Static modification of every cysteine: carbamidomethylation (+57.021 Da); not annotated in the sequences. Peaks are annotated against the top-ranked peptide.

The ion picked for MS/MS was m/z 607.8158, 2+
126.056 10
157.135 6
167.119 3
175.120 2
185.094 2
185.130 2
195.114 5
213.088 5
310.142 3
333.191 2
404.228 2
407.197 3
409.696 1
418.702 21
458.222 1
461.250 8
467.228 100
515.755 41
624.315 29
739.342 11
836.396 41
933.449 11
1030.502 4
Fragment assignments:
y1: 175.12
y3: 333.19
y4: 404.23
y5: 461.25
y6: 624.32
y7: 739.34
y8: 836.40
y8++: 418.70
y9: 933.45
y9++: 467.23
y10: 1030.50
y10++: 515.76
b2: 185.13
y8-H2O++: 409.70
y9-H2O++: 458.22
b2-H2O: 167.12
a2: 157.14
internal-PD-CO: 185.09
internal-PP: 195.11
internal-PD: 213.09
internal-PPD: 310.14
internal-PPPD: 407.20
Putative peptide: AIPPPDYGAASR (firm, 99%)
Mods: none; Calculated monoisotopic mass: 1213.6091 Da; Matched intensity: 97%; Order not fixed by the main ion series: A1-I2, A10-S11

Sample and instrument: This one is from Homo sapiens. Fragmented using HCD.